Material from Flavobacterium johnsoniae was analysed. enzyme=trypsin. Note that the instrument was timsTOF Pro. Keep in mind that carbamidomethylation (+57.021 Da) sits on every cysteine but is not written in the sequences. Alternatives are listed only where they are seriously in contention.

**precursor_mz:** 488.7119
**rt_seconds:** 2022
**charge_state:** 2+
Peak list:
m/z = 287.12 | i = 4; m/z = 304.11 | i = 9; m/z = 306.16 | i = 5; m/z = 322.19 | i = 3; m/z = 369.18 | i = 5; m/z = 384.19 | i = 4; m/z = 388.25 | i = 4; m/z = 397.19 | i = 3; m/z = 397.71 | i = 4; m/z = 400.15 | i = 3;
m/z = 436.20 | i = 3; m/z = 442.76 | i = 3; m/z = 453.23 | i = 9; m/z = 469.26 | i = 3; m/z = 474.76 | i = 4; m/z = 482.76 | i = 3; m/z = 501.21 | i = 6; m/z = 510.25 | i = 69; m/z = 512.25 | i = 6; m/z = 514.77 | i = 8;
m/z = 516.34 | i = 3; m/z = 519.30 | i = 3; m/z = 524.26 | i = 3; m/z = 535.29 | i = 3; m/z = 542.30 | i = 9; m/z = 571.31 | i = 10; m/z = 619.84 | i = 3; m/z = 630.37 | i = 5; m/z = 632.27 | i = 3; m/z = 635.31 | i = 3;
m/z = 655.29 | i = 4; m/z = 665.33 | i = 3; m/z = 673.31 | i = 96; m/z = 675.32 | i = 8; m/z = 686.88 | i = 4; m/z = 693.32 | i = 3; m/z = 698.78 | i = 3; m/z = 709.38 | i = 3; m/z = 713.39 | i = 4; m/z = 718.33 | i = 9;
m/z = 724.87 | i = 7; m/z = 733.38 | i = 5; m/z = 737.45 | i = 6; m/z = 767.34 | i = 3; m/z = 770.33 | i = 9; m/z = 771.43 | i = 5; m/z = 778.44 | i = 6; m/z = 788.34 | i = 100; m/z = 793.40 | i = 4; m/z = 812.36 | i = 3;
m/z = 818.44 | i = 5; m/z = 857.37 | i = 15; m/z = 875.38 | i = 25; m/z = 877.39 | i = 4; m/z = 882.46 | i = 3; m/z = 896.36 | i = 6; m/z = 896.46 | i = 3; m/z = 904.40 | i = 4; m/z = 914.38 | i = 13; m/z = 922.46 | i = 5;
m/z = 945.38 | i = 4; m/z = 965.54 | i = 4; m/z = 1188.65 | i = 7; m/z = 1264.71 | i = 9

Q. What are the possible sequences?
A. TSDYGMFR
Confidence: firm, 99%

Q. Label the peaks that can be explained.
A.
304.11 b3
322.19 y2
436.20 y3-NH3
453.23 y3
510.25 y4
673.31 y5
770.33 y6-H2O
788.34 y6
857.37 y7-H2O
875.38 y7

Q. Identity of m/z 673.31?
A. The m/z 673.31 peak is y5, meaning the last 5 residues (YGMFR), charge 1+.

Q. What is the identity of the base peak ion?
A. The peak at m/z 788.34 comes from y6, that is, the last 6 residues (DYGMFR), charge 1+.

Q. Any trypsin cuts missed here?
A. No site was missed.

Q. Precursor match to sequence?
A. That is an error of -2.8 ppm, since the calculated m/z is 488.7133.